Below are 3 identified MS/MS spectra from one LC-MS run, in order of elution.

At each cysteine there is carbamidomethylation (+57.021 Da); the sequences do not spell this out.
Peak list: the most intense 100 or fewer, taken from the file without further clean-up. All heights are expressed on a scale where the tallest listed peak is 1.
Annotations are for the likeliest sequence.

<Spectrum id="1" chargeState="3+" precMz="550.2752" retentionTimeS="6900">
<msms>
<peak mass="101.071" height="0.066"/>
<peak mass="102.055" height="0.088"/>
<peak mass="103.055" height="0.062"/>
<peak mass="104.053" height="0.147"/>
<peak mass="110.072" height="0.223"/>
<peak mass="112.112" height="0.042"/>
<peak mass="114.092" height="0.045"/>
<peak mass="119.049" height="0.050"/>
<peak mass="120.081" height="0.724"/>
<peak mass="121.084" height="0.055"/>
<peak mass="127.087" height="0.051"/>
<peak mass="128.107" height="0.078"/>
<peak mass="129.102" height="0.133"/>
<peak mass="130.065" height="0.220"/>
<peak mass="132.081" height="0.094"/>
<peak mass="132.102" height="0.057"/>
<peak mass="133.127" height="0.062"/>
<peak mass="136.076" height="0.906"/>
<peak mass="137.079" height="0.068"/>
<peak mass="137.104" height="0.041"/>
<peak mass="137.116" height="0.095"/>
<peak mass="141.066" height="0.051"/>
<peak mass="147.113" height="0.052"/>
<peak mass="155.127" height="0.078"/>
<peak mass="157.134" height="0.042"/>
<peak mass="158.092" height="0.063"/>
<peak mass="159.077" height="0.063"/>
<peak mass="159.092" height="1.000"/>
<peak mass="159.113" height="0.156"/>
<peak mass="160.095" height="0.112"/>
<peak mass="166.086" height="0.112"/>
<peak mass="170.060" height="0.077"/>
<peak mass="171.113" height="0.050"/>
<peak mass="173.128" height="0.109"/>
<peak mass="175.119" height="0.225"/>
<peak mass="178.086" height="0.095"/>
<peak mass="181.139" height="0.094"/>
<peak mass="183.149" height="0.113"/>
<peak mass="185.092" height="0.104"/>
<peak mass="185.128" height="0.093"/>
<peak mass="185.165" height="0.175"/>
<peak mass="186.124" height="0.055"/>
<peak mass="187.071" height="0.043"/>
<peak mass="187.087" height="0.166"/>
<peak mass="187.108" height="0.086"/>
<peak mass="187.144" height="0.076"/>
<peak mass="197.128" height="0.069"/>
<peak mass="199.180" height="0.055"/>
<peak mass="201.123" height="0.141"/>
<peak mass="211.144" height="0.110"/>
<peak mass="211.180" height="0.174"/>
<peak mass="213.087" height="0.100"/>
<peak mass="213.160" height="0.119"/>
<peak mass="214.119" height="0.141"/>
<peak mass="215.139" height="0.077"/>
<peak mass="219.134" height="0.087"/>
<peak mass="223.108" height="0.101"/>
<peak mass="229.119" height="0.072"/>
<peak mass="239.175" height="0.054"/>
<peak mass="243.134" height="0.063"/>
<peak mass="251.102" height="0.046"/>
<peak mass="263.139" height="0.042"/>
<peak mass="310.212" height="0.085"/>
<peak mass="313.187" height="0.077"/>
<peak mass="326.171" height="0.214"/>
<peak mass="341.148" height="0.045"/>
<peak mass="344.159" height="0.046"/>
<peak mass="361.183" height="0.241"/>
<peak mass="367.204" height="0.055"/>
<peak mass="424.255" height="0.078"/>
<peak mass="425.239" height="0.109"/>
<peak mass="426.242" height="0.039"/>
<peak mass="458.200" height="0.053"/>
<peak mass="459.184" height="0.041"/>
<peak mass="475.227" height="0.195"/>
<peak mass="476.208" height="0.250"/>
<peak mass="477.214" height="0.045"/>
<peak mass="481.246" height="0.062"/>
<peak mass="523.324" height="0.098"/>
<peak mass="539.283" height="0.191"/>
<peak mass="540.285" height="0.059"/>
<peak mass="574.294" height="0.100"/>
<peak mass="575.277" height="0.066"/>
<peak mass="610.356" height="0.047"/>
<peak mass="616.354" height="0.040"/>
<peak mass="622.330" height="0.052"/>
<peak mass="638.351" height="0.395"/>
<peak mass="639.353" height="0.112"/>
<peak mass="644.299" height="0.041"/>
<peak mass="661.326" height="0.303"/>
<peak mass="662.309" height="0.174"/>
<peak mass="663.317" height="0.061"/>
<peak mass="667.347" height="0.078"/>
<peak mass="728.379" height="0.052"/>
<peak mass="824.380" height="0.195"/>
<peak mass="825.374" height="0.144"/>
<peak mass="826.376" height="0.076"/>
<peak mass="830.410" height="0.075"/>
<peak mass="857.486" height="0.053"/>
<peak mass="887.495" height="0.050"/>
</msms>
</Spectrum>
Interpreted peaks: immonium E at 102.055 | immonium Y at 136.076 | immonium Y iso1 at 137.079 | y1-NH3 at 158.092 | immonium W at 159.092 | immonium W iso1 at 160.095 | y1 at 175.119 | a2 at 185.092 | b2 at 213.087 | int PIV at 310.212 | int VNV at 313.187 | b3 at 326.171 | y3-NH3 at 344.159 | y3 at 361.183 | int PIVN at 424.255 | b4 at 425.239 | b4 iso1 at 426.242 | y4-NH3 at 458.200 | y4 at 475.227 | int PIVNV at 523.324 | b5 at 539.283 | b5 iso1 at 540.285 | y5 at 574.294 | a6 at 610.356 | b6 at 638.351 | b6 iso1 at 639.353 | y6-NH3 at 644.299 | y6 at 661.326
Peptide call: DPIVNVWYSVNGER picked at isotope +1 (prob. 0.90)
Formula: C74H110N20O23; Backbone bonds with an ion: 10 of 13; Source protein: Eukaryotic translation initiation factor 3 subunit I (EIF3I, Q13347); Measured neutral mass: 1647.804 Da (M+1 peak)

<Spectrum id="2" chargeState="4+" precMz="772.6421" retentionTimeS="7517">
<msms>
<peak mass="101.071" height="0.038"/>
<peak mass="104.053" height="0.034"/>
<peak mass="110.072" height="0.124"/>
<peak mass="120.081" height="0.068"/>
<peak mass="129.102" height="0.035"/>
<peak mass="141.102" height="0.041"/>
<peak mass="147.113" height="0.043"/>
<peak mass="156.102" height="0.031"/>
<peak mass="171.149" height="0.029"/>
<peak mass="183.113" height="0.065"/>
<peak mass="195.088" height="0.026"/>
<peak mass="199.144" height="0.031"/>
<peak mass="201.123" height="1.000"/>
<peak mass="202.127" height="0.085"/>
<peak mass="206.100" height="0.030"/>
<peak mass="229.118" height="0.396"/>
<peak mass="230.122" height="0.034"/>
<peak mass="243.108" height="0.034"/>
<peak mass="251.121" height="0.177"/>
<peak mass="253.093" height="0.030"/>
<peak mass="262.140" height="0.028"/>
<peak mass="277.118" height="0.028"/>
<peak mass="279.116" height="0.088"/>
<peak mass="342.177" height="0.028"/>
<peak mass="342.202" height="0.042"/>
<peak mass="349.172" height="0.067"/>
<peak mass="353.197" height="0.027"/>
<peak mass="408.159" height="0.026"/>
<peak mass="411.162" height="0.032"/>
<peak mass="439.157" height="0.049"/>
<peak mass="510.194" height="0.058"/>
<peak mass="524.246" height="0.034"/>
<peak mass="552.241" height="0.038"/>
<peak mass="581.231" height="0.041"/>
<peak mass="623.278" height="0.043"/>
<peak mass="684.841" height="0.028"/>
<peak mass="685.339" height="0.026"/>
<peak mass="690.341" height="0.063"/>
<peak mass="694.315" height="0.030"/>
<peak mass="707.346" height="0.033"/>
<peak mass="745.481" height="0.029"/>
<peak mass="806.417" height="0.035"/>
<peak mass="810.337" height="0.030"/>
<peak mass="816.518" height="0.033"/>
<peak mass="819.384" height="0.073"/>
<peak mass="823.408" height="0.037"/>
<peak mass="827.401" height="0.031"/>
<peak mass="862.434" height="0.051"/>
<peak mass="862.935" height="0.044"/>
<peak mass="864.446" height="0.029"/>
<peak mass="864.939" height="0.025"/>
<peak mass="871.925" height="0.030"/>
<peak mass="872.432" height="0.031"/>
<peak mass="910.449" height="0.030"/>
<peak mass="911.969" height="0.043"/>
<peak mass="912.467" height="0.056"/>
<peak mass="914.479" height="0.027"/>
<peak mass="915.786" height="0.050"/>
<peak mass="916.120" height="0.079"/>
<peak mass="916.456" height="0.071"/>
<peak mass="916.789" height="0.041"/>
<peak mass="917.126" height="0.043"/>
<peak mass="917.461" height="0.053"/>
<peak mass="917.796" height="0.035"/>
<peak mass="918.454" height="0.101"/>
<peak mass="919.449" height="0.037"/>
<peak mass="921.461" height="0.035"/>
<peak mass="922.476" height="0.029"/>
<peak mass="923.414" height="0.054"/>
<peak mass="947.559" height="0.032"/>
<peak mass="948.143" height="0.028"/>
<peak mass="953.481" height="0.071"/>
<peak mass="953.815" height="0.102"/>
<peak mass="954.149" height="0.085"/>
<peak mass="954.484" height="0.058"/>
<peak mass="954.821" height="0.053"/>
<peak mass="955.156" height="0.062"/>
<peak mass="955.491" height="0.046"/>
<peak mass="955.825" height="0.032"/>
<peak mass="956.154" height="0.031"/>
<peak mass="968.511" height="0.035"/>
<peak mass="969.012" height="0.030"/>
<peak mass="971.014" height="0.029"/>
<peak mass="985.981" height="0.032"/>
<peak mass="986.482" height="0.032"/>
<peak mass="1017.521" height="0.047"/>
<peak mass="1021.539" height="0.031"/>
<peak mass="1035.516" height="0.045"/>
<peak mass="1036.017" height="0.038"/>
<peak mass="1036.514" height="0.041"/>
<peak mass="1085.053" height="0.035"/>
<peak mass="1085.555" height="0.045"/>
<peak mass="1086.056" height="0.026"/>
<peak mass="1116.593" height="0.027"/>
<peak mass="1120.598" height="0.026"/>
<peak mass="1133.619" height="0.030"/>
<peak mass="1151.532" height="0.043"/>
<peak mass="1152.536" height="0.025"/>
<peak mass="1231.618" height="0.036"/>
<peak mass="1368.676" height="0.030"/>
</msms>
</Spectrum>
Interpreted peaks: immonium Q at 101.071 | immonium H at 110.072 | y1-H2O at 129.102 | y1 at 147.113 | int VV-CO at 171.149 | int GH at 195.088 | int VV at 199.144 | a2 at 201.123 | a2 iso1 at 202.127 | b2 at 229.118 | b2 iso1 at 230.122 | int NQ at 243.108 | int HD at 253.093 | y2 at 262.140 | int VNQ at 342.177 | b3 at 342.202 | y3 at 349.172 | int DEGH at 439.157 | y12^2 at 684.841 | y12^2 iso1 at 685.339 | y6 at 690.341 | y7 at 819.384 | y15^2 at 862.434 | y15^2 iso1 at 862.935 | y16^2 at 911.969 | y16^2 iso1 at 912.467 | y25^3 at 915.786 | y25^3 iso1 at 916.120 | y25^3 iso2 at 916.456 | y25^3 iso3 at 916.789 | y8 at 918.454 | y8 iso1 at 919.449 | y26^3 at 953.481 | y26^3 iso1 at 953.815 | y26^3 iso2 at 954.149 | y26^3 iso3 at 954.484 | y17^2 at 968.511 | y17^2 iso1 at 969.012 | b18^2 at 985.981 | b18^2 iso1 at 986.482 | y9 at 1017.521 | b19^2 at 1035.516 | b19^2 iso1 at 1036.017 | b19^2 iso2 at 1036.514 | b20^2 at 1085.053 | b20^2 iso1 at 1085.555 | b20^2 iso2 at 1086.056 | y10 at 1116.593 | b11 at 1151.532 | b11 iso1 at 1152.536 | y11 at 1231.618 | y12 at 1368.676
Peptide call: DLIDEGHAATQLVNQLHDVVVENNLSDK picked at isotope +1 (prob. 0.90)
Formula: C131H212N38O48; Backbone bonds with an ion: 15 of 27; Source protein: Replication factor C subunit 4 (RFC4, P35249); Measured neutral mass: 3086.539 Da (M+1 peak)

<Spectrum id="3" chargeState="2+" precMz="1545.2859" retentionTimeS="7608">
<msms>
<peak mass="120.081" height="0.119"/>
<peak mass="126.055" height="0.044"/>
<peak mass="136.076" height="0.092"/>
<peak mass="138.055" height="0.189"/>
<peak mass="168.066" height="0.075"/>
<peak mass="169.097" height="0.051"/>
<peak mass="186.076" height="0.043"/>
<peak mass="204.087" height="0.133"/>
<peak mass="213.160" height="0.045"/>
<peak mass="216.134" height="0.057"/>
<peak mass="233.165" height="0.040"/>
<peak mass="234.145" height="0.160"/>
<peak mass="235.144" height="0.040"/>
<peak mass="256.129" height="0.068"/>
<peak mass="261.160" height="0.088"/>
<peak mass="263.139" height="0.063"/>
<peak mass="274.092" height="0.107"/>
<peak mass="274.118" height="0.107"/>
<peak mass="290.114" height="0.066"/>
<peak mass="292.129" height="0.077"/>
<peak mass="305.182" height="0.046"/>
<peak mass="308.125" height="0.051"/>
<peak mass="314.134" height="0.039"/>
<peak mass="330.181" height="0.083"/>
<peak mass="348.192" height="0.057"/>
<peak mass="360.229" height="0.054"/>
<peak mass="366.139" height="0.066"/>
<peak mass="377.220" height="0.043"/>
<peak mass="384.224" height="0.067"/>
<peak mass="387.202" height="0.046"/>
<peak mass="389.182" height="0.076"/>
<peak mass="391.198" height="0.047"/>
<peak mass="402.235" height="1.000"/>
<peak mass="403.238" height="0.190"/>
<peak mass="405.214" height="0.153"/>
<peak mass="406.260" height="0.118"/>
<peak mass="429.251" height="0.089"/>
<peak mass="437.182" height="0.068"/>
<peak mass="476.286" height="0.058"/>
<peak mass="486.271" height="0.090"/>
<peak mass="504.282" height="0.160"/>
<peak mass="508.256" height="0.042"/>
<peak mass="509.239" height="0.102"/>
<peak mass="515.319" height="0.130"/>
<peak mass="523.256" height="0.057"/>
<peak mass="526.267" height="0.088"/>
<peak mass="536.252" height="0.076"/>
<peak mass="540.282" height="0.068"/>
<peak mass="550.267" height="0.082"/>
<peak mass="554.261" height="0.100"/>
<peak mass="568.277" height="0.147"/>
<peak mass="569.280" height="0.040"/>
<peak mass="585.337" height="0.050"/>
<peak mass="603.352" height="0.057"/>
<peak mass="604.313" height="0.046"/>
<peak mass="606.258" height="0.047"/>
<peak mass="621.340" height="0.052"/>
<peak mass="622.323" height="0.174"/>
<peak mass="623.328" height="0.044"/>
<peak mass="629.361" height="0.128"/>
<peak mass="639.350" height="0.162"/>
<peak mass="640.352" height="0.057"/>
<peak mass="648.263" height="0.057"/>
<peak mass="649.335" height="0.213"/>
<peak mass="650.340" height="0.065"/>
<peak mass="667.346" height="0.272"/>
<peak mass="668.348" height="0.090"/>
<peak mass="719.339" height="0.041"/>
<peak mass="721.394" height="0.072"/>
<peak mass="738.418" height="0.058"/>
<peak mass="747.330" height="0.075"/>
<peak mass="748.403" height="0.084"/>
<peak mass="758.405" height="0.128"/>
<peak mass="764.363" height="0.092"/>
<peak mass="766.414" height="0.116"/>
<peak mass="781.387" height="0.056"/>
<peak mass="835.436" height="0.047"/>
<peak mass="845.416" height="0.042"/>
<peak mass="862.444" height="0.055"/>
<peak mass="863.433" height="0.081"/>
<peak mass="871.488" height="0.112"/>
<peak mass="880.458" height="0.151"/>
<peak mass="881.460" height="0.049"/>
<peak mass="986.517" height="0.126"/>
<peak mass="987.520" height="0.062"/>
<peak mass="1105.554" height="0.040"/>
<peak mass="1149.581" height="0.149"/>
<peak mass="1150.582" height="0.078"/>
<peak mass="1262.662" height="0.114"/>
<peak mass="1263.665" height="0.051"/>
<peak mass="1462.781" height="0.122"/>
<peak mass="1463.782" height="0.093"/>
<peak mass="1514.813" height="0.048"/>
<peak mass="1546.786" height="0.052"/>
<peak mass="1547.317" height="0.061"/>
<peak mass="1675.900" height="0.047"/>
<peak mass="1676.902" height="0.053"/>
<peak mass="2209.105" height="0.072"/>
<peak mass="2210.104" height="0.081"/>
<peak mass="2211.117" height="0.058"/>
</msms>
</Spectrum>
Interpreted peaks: immonium F at 120.081 | immonium Y at 136.076 | int PA at 169.097 | int LV at 213.160 | y2-H2O at 216.134 | int FL-CO at 233.165 | y2 at 234.145 | a2 at 235.144 | int PAS at 256.129 | int FL at 261.160 | b2 at 263.139 | int GSF-H2O at 274.118 | int YGS-H2O at 290.114 | int GSF at 292.129 | y3 at 305.182 | int YGS at 308.125 | int PES at 314.134 | int SFL-H2O at 330.181 | int SFL at 348.192 | int FLV at 360.229 | y4-H2O at 384.224 | b4-H2O at 389.182 | y4 at 402.235 | y4 iso1 at 403.238 | int GSFL at 405.214 | y5 at 515.319 | a5 at 526.267 | b5-H2O at 536.252 | b5 at 554.261 | y6 at 629.361 | a6 at 639.350 | a6 iso1 at 640.352 | int PESGYN at 648.263 | b6-H2O at 649.335 | b6-H2O iso1 at 650.340 | b6 at 667.346 | b6 iso1 at 668.348 | a7 at 738.418 | b7-H2O at 748.403 | y7 at 758.405 | b7 at 766.414 | b8-H2O at 862.444 | b8-NH3 at 863.433 | y8 at 871.488 | b8 at 880.458 | b8 iso1 at 881.460 | y9 at 986.517 | y9 iso1 at 987.520 | y10 at 1149.581 | y10 iso1 at 1150.582 | y11 at 1262.662 | y11 iso1 at 1263.665 | y13 at 1462.781 | y13 iso1 at 1463.782 | y15 at 1675.900 | y15 iso1 at 1676.902 | y20 at 2209.105 | y20 iso1 at 2210.104 | y20 iso2 at 2211.117
Peptide call: VYGSFLVNPESGYNVSLLYDLENLPASK picked at isotope +1 (prob. 0.90)
Formula: C142H214N32O45; Backbone bonds with an ion: 17 of 27; Source protein: Actin-related protein 2/3 complex subunit 2 (ARPC2, O15144); Measured neutral mass: 3088.557 Da (M+1 peak)

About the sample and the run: The sample analysed here came from Homo sapiens. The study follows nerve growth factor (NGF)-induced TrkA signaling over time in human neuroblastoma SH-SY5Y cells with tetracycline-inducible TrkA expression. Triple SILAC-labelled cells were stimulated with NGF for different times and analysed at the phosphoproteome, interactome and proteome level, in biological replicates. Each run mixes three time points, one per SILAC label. Sample conditions: strain: SH-SY5Y; material: cells; genotype: tetracycline-inducible TrkA expression, induced; treatment: NGF, unstimulated control (SILAC mix); method: Q Exactive, triple SILAC labelling; extract: whole proteome, fractionated; silac time points: 0, 24, 48 h; fraction: F8. Digestion protease: trypsin. Fragmentation = HCD.